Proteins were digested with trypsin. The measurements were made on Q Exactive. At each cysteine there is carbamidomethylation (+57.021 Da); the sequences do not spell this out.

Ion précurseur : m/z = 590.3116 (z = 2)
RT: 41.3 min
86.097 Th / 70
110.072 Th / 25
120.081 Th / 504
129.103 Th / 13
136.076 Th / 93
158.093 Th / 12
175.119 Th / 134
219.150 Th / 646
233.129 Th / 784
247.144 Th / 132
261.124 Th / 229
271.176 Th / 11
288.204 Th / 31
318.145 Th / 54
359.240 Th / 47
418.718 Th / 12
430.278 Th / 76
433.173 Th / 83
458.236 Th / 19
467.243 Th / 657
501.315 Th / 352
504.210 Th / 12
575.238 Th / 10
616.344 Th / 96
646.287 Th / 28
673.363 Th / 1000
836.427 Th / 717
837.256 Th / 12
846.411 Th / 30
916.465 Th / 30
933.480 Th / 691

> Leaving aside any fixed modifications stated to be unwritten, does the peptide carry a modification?
No, none.

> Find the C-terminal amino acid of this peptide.
Arginine (R)

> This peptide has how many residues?
Length: 11 residues.

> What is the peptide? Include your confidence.
  FVPYGDAAALR - 99%

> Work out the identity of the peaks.
86.097 = immonium L/I; 120.081 = immonium F; 136.076 = immonium Y; 158.093 = y1-NH3; 175.119 = y1; 219.150 = a2; 233.129 = int. PY-CO; 247.144 = b2; 261.124 = int. PY; 271.176 = y2-NH3; 288.204 = y2; 318.145 = int. PYG; 359.240 = y3; 418.718 = y8^2; 430.278 = y4; 433.173 = int. PYGD; 458.236 = y9-H2O^2; 467.243 = y9^2; 501.315 = y5; 504.210 = int. PYGDA; 616.344 = y6; 673.363 = y7; 836.427 = y8; 933.480 = y9

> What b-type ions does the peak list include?
b2.

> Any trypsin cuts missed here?
No.

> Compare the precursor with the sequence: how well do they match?
The theoretical value, m/z 590.3115, yields a relative error of +0.2 ppm.

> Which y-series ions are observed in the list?
y1, y2, y3, y4, y5, y6, y7, y8 and y9.